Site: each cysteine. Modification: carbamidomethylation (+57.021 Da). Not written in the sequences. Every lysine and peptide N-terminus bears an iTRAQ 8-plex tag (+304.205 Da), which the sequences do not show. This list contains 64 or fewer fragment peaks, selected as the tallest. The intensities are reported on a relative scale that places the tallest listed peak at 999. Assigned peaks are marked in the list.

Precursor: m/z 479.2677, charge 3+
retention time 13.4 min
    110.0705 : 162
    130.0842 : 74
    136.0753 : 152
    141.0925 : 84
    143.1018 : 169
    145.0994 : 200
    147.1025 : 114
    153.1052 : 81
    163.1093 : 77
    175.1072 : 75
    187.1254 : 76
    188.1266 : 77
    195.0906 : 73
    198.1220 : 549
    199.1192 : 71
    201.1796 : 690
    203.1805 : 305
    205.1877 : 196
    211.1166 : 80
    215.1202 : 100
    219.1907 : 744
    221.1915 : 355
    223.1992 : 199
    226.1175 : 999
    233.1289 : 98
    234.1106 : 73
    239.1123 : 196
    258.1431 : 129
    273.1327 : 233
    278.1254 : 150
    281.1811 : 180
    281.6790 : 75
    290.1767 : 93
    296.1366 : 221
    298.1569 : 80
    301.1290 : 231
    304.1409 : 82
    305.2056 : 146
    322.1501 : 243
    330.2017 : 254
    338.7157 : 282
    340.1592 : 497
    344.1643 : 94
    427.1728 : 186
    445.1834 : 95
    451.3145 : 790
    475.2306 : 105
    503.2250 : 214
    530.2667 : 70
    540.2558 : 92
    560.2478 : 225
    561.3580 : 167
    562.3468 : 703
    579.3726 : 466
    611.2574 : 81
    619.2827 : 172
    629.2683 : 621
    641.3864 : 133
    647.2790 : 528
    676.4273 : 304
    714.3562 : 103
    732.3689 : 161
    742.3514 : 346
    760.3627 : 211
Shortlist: unidentified
Observed mass: 1434.781 Da

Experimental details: The sample comes from Mus musculus. Protein digestion was performed with trypsin. Instrument used: 5800 TOF/TOF.